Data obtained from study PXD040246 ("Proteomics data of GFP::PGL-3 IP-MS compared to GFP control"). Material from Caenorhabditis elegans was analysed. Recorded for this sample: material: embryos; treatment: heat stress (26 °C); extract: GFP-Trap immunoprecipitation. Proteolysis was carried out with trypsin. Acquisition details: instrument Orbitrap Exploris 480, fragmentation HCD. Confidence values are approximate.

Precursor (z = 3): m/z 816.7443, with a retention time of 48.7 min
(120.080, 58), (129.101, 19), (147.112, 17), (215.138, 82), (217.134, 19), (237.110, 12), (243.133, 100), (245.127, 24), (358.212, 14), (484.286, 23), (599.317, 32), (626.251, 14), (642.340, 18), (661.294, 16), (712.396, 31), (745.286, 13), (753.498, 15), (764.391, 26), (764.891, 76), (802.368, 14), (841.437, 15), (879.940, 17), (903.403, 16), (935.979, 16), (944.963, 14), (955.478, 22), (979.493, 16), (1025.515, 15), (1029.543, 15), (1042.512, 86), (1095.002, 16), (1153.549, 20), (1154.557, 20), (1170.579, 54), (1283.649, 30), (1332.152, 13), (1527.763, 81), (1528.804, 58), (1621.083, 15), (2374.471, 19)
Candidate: LEFGNGTTTPFLQSNEIDSHLK - 0.90
Modifications: none; Chemical formula: C108H166N28O37; Calculated monoisotopic mass: 2447.1969 Da; Mass error: +5.8 ppm; Intensity explained: 68%; Bonds covered: 12 of 21; Stretches of unproven order: L1-E2, F3-T9, P10-F11, S19-H20
Peak annotations:
* 147.112 = y1
* 484.286 = y4
* 599.317 = y5
* 712.396 = y6
* 841.437 = y7
* 955.478 = y8
* 1042.512 = y9
* 1170.579 = y10
* 1283.649 = y11
* 1527.763 = y13
* 764.391 = y13^2
* 243.133 = b2
* 1095.002 = b20^2
* 129.101 = y1-H2O
* 1153.549 = y10-NH3
* 802.368 = b8-H2O
* 215.138 = a2
* 217.134 = int(PF-CO)
* 245.127 = int(PF)
* 358.212 = int(PFL)
* 120.080 = imm. F
* 1154.557 = y10-NH3+i